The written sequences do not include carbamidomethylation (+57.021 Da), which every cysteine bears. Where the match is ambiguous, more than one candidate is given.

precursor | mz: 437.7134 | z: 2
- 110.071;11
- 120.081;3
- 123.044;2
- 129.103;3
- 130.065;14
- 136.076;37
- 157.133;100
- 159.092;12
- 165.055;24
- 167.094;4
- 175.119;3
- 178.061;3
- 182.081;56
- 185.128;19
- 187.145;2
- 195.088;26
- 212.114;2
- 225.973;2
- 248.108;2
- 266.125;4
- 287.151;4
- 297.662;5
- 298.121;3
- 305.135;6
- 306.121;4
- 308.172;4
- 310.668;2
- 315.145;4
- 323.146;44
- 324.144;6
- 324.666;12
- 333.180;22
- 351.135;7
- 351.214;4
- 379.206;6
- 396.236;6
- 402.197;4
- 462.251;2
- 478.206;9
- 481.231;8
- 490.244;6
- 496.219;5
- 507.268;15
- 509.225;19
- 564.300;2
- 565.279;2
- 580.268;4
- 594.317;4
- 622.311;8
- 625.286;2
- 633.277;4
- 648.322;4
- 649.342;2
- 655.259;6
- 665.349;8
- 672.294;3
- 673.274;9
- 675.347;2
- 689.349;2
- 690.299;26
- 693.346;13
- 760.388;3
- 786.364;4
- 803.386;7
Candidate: ALGHQWY
Est. probability: 99%
Error: -1.2 ppm
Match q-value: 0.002
Termini: one end was not made by the enzyme
Ion assignments:
m/z 182.081: y1
m/z 496.219: y3
m/z 633.277: y4
m/z 690.299: y5
m/z 803.386: y6
m/z 402.197: y6++
m/z 185.128: b2
m/z 379.206: b4
m/z 507.268: b5
m/z 693.346: b6
m/z 478.206: y3-H2O
m/z 673.274: y5-NH3
m/z 490.244: b5-NH3
m/z 157.133: a2
m/z 351.214: a4
m/z 665.349: a6
m/z 167.094: int. GH-CO
m/z 195.088: int. GH
m/z 266.125: int. HQ
m/z 287.151: int. QW-CO
m/z 308.172: int. LGH
m/z 315.145: int. QW
m/z 323.146: int. GHQ
m/z 509.225: int. GHQW
m/z 110.071: imm H
m/z 136.076: imm Y
m/z 159.092: imm W

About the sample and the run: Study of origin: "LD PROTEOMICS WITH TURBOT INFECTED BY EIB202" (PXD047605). The sample under study is from Scophthalmus maximus. Sample conditions: material: liver lipid droplets; time: 48 hours post-injection; treatment: PBS injection (control). Digestion of the proteins employed trypsin. How were the spectra acquired? On Q Exactive HF, using HCD.